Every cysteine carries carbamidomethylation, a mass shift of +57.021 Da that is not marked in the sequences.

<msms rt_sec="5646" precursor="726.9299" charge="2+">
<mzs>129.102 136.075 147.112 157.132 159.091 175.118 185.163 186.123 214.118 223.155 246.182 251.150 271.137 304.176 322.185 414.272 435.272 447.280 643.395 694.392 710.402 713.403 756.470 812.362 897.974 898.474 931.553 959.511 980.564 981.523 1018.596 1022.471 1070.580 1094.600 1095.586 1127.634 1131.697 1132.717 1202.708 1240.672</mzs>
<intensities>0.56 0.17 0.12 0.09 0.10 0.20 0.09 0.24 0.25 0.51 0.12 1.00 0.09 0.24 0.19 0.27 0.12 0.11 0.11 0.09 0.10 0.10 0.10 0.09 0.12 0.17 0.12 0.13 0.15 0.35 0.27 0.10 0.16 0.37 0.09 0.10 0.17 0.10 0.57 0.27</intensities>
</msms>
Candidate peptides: {"HLALSGPTFGIIVK": "almost certain"}
Chemical formula: C69H113N17O17
Precursor mass error: -3.3 ppm
Cleavages seen: 8 of 13
Protein: Polyamine-transporting ATPase 13A2 (ATP13A2, Q9NQ11)
Organism: Homo sapiens
Neutral mass: 1451.845 Da
Residues whose order the peaks leave open: H1-L2, G6-G10
Annotation:
mz,ion
147.112,y(1) +K
246.182,y(2) +V
931.553,y(9)
1018.596,y(10) +S
1131.697,y(11) +L
1202.708,y(12) +A
251.150,b(2) +HL
322.185,b(3) +A
435.272,b(4) +L
981.523,b(10)
1094.600,b(11) +I
129.102,y(1)-H2O
304.176,b(3)-H2O
223.155,a(2)

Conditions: The sample was sourced from Homo sapiens. Sample details: material: retinal pigment epithelium, organelle-enriched fraction; clinical group: early AMD (Minnesota Grading System stage 2). Proteolysis: trypsin. MS instrument: Orbitrap Fusion Lumos.